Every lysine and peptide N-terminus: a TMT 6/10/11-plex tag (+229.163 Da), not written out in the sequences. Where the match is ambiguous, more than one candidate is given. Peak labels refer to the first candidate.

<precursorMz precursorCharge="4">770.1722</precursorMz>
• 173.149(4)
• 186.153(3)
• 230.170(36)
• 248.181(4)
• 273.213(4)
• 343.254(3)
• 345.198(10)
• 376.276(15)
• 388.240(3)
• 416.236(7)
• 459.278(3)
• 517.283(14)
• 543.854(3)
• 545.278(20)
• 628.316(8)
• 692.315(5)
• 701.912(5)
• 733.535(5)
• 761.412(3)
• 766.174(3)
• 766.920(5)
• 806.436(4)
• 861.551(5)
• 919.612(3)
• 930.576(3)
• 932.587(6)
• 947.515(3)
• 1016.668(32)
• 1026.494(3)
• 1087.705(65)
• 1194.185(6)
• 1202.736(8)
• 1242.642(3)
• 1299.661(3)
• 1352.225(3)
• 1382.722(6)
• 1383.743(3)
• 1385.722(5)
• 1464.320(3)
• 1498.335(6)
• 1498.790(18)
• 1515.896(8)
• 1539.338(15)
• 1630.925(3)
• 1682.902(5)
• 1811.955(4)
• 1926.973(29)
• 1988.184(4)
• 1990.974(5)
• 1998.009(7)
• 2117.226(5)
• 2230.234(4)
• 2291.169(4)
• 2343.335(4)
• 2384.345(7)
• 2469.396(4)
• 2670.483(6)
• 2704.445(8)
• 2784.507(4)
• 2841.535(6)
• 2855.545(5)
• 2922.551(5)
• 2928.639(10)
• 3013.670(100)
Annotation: 230.170 [intact tag], 345.198 [b1], 376.276 [y1], 388.240 [a2], 416.236 [b2], 517.283 [a3], 545.278 [b3], 628.316 [b4-64], 692.315 [b4], 701.912 [y8(2+)], 733.535 [y2], 919.612 [y3], 1016.668 [y4], 1026.494 [b8-64], 1087.705 [y5], 1202.736 [y6], 1498.790 [b10-64], 1515.896 [y9], 1539.338 [precursor(2+)], 1630.925 [y10], 1682.902 [b12-64], 1811.955 [b13-64], 1926.973 [b14-64], 1988.184 [y11], 1990.974 [b14], 1998.009 [b15-64], 2117.226 [y12], 2469.396 [y16-64]
Peptide call: DAEM[Oxidation]PATEKDLAEDAPWKK
Confidence: high, 99%
Mass error: +1.1 ppm
Cleavages seen: 15 of 18
Protein match: Filamin A (FLNA, A0A8C0TBZ3)

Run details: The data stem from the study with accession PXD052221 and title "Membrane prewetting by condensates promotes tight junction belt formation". Origin (species): Canis lupus familiaris. The sample: strain: MDCK-II. Protease used: trypsin. Source instrument: Orbitrap Fusion Lumos.